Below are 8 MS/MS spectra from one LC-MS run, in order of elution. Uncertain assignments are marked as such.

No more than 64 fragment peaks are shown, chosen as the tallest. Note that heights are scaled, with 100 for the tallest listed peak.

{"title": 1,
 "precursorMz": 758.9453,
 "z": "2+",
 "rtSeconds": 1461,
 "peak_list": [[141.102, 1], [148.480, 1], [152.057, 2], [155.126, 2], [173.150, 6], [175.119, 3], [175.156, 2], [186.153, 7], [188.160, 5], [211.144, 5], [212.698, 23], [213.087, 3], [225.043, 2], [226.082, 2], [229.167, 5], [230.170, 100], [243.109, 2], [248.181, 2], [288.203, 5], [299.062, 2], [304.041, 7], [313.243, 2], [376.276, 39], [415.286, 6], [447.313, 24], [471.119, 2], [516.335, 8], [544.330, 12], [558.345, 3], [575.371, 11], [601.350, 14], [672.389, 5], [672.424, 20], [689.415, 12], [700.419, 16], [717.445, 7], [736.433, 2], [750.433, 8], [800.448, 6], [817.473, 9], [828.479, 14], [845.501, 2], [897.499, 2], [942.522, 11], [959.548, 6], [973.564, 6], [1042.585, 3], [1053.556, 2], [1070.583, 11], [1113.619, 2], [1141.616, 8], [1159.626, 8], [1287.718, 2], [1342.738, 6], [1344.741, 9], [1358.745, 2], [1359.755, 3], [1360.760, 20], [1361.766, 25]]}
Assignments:
mz,ion
376.276,y1
447.313,y2
575.371,y3
689.415,y4
817.473,y5
973.564,y7
1159.626,y9
415.286,b2
544.330,b3
601.350,b4
700.419,b5
828.479,b6
942.522,b7
1070.583,b8
1141.616,b9
558.345,y3-NH3
672.389,y4-NH3
800.448,y5-NH3
1053.556,b8-NH3
516.335,a3
672.424,a5
1042.585,a8
1113.619,a9
750.433,precursor-NH3²⁺
243.109,int. QN
230.170,tag ion
Assignment: K[+229.1629]GEGVQNQAK[+229.1629] 0.50; alternatively [+229.1629]-KGEGVQNQAK[+229.1629] 0.45
Same sequence; the site is what is uncertain.

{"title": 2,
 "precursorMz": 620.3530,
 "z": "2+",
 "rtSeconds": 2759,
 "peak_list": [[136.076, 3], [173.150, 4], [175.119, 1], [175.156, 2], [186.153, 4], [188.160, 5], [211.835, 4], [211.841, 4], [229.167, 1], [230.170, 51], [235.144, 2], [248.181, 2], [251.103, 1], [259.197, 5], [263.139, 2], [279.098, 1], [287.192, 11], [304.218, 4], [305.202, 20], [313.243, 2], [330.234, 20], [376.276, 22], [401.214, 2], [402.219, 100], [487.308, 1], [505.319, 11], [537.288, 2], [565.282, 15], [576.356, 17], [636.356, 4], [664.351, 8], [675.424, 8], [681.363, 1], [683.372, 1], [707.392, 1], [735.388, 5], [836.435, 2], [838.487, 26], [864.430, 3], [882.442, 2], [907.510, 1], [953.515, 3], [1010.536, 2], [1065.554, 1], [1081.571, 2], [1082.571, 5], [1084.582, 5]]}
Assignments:
mz,ion
376.276,y1
505.319,y2
576.356,y3
675.424,y4
838.487,y5
953.515,y6
287.192,b1
402.219,b2
565.282,b3
664.351,b4
735.388,b5
864.430,b6
487.308,y2-H2O
259.197,a1
537.288,a3
636.356,a4
707.392,a5
836.435,a6
235.144,int. YV-CO
251.103,int. N[+0.9840]Y-CO
263.139,int. YV
279.098,int. N[+0.9840]Y
136.076,Y immonium
230.170,tag ion
Assignment: [+229.1629]-GN[+0.9840]YVAEK[+229.1629] 0.99
PTMs: a TMT 6/10/11-plex tag on the N-terminus, deamidation on N2 and a TMT 6/10/11-plex tag on K7
Cleavages seen: 6 of 6

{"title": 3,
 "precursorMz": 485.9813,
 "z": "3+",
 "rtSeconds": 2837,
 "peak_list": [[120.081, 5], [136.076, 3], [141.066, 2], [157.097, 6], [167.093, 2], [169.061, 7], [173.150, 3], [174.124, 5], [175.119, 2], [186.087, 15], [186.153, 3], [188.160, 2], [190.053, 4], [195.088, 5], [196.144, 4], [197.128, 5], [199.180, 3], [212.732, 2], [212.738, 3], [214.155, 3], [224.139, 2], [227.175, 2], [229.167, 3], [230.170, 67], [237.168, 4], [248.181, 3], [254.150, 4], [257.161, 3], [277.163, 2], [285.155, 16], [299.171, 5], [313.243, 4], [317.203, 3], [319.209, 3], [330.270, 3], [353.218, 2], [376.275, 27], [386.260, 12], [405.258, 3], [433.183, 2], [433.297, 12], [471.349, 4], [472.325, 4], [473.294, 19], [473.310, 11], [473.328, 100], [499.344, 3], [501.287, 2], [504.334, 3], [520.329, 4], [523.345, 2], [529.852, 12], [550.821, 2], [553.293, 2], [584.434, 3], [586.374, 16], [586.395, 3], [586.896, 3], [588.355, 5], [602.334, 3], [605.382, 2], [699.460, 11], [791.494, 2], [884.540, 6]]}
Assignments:
mz,ion
376.275,y1
473.328,y2
237.168,y2²⁺
588.355,y3
473.310,y4²⁺
529.852,y5²⁺
586.395,y6²⁺
157.097,b2
285.155,b3
257.161,a3
299.171,int. GQL
584.434,int. LLK[+229.1629]
586.374,int. LK[+229.1629]D
699.460,int. LLK[+229.1629]D
230.170,tag ion
586.896,y6²⁺ M+1
Assignment: VGQLLK[+229.1629]DPK[+229.1629] 0.99
PTMs: a TMT 6/10/11-plex tag on K6 and a TMT 6/10/11-plex tag on K9
Cleavages seen: 7 of 8

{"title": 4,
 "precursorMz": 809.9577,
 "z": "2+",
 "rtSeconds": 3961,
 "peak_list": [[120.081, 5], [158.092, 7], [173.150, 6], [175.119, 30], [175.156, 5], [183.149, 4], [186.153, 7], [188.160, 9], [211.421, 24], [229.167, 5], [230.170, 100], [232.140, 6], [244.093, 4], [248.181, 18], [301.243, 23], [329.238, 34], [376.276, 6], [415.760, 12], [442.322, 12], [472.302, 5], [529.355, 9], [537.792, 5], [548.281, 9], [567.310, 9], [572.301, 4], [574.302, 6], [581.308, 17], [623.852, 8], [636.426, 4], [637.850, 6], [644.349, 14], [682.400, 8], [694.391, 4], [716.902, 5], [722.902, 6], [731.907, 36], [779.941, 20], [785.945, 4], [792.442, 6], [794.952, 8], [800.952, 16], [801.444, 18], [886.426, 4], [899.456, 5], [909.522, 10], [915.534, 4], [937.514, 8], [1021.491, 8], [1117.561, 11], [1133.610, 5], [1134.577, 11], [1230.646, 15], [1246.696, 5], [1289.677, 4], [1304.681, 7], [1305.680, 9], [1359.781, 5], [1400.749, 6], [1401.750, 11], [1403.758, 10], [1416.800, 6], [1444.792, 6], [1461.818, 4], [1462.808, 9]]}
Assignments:
mz,ion
175.119,y1
232.140,y2
682.400,y6
329.238,b1
442.322,b2
529.355,b3
937.514,b7
537.792,b8²⁺
581.308,b9²⁺
637.850,b10²⁺
694.391,b11²⁺
1444.792,b12
722.902,b12²⁺
158.092,y1-NH3
572.301,b9-H2O²⁺
301.243,a1
909.522,a7
1416.800,a12
800.952,precursor-H2O²⁺
801.444,precursor-NH3²⁺
230.170,tag ion
Assignment: [+229.1629]-VISLSGEHSIIGR, carrying a sodium ion in place of a proton (+21.982 Da) at an undetermined site 0.90

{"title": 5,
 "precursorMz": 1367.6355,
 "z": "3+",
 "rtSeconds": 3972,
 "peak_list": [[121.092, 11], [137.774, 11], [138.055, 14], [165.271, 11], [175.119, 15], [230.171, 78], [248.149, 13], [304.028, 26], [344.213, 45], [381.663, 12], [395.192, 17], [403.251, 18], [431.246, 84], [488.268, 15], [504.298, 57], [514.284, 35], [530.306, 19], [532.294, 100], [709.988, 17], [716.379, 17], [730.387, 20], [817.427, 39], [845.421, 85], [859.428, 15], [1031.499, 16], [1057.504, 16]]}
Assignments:
mz,ion
175.119,y1
530.306,y5
730.387,y7
859.428,y8
344.213,b1
431.246,b2
532.294,b3
716.379,b5
845.421,b6
1057.504,b8
514.284,b3-H2O
403.251,a2
504.298,a3
817.427,a6
395.192,int. PPAE
230.171,tag ion
Assignment: [+229.1629]-NSTPSEPDSGQGPPAEEEEGEEEAAK[+229.1629]EEAEAQGVR as its M+2 isotope 0.85
PTMs: a TMT 6/10/11-plex tag on the N-terminus and a TMT 6/10/11-plex tag on K26
Cleavages seen: 10 of 34

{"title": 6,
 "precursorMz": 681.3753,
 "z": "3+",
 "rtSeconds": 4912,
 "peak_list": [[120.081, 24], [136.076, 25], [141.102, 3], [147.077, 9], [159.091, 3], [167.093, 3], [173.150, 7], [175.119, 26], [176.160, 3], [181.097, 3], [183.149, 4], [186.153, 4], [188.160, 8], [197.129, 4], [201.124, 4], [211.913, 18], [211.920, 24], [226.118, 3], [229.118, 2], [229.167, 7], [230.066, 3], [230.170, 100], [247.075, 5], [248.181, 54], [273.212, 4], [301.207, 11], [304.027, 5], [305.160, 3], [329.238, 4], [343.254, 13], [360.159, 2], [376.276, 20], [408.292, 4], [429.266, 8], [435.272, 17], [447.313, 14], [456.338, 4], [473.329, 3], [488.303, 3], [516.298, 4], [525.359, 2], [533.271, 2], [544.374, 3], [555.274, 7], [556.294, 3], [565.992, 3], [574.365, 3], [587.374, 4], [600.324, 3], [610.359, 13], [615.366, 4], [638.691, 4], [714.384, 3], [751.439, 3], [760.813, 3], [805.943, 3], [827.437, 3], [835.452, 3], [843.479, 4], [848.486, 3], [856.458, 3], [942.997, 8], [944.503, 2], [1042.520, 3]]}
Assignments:
mz,ion
147.077,y1
600.324,y9²⁺
714.384,y11²⁺
301.207,b1
429.266,b2
516.298,b3
615.366,b4
843.479,b6
805.943,b11²⁺
273.212,a1
488.303,a3
587.374,a4
230.170,tag ion
Assignment: [+229.1629]-AQSVIDK[+229.1629]ASETLTAQ + a sodium ion in place of a proton (+21.982 Da) (site open) 0.40

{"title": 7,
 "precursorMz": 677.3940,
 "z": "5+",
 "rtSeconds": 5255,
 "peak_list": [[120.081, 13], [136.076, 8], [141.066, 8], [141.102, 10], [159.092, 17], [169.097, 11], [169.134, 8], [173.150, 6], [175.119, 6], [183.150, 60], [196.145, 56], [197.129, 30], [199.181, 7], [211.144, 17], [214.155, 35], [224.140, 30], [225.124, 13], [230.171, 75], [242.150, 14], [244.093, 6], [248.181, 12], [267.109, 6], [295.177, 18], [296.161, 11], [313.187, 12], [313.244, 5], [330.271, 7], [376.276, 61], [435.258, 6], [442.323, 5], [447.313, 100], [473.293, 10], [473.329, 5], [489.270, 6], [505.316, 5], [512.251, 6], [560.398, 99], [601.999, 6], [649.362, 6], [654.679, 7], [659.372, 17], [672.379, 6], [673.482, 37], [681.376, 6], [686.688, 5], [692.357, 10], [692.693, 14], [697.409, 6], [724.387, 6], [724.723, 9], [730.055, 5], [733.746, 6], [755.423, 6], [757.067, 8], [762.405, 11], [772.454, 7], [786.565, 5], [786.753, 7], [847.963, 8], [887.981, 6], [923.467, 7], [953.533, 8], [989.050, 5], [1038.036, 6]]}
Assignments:
mz,ion
376.276,y1
447.313,y2
560.398,y3
673.482,y4
786.565,y5
242.150,b2
313.187,b3
224.140,b2-H2O
225.124,b2-NH3
295.177,b3-H2O
296.161,b3-NH3
505.316,b5-H2O
214.155,a2
141.102,int. AP-CO
169.097,int. AP
183.150,int. PI-CO
211.144,int. PI
244.093,int. EN
267.109,int. HE
473.293,int. DK[+229.1629]
512.251,int. PIWD
659.372,int. WDK[+229.1629]
772.454,int. IWDK[+229.1629]
136.076,Y immonium
159.092,W immonium
230.171,tag ion
Assignment: QLAPIWDK[+229.1629]LGETYK[+229.1629]DHENIIIAK[+229.1629] 0.90
PTMs: a TMT 6/10/11-plex tag on K8, a TMT 6/10/11-plex tag on K14 and a TMT 6/10/11-plex tag on K23
Cleavages seen: 7 of 22

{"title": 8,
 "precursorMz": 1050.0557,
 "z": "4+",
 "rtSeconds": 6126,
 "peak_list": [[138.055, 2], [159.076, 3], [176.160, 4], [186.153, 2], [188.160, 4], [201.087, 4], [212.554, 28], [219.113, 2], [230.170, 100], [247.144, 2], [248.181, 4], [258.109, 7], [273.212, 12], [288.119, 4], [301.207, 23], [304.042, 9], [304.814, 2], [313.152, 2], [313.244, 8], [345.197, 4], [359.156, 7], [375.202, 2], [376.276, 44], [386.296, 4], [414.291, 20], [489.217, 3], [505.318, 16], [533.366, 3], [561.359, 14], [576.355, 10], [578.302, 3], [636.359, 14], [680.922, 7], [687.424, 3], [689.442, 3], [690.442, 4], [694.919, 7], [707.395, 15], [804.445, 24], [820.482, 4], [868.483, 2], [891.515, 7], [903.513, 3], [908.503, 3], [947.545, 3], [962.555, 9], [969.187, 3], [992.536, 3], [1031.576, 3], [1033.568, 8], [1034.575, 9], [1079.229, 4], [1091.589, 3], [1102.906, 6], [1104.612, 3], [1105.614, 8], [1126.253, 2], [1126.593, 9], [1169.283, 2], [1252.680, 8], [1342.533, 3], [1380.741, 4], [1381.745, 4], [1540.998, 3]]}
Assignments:
mz,ion
376.276,y1
505.318,y2
636.359,y3
707.395,y4
820.482,y5
891.515,y6
962.555,y7
1091.589,y8
1126.593,y16²⁺
301.207,b1
414.291,b2
561.359,b3
804.445,b5
903.513,b6
1031.576,b7
694.919,b8²⁺
908.503,b12²⁺
1126.253,b24³⁺
345.197,y4-H2O²⁺
273.212,a1
386.296,a2
533.366,a3
201.087,int. EA
258.109,int. QE
313.152,int. PSQ
359.156,int. TQE
230.170,tag ion
Assignment: [+229.1629]-ALFQDVQK[+229.1629]PSQDEWGK[+229.1629]TQEAMEAALAMEK[+229.1629] as its M+1 isotope 0.70; alternatively [+229.1629]-ALFQDVQK[+229.1629]PSQ[+0.9840]DEWGK[+229.1629]TQEAMEAALAMEK[+229.1629] 0.10; alternatively [+229.1629]-ALFQDVQK[+229.1629]PSQDEWGK[+229.1629]TQ[+0.9840]EAMEAALAMEK[+229.1629] 0.05

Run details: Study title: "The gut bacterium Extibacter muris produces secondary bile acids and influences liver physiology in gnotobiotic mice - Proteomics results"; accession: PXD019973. Sample organism: Mus musculus. The sample: material: liver. The digestion used trypsin. Source instrument: Q Exactive HF.